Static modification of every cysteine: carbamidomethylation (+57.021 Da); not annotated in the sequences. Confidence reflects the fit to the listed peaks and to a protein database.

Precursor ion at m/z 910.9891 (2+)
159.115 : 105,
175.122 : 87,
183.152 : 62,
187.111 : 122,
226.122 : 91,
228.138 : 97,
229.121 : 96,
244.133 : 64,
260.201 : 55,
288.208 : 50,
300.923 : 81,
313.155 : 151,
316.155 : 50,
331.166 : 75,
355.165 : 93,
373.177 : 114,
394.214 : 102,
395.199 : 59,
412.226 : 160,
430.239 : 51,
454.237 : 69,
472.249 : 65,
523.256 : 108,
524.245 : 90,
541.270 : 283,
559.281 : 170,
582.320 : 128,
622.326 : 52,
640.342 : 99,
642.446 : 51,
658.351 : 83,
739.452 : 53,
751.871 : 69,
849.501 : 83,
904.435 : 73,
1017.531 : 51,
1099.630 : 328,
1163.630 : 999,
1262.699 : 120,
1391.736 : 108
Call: SVGSVEVPQEAFM[Oxidation]AILK (90%)
Monoisotopic mass: 1819.9390 Da
Mass error: +13.5 ppm
Explained intensity: 75%
Protein: Elongation factor 4 (lepA, A0A1D2JX39)
Residues: 587-603
Protein's organism: Brochothrix thermosphacta
Stretches of unproven order: S1-V2, P8-I15, L16-K17
What each peak is: a2 = 159.115, b2 = 187.111, b3-H2O = 226.122, internal VE = 229.121, b3 = 244.133, y2 = 260.201, b4-H2O = 313.155, internal SVE = 316.155, b4 = 331.166, internal PQE = 355.165, internal GSVE = 373.177, b5-H2O = 412.226, b5 = 430.239, internal EVPQ = 454.237, b6-H2O = 541.270, b6 = 559.281, y10++ = 582.320, b7-H2O = 640.342, b7 = 658.351, y10-CH4SO = 1099.630, y10 = 1163.630, y11 = 1262.699, y12 = 1391.736

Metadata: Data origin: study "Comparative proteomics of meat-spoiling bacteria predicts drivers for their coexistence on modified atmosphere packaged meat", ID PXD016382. Experimental condition: material: bacterial cells; medium: meat simulation medium; time: exponential growth phase. Proteolytic enzyme: trypsin. Instrument used: Q Exactive HF-X. Fragmentation used: HCD.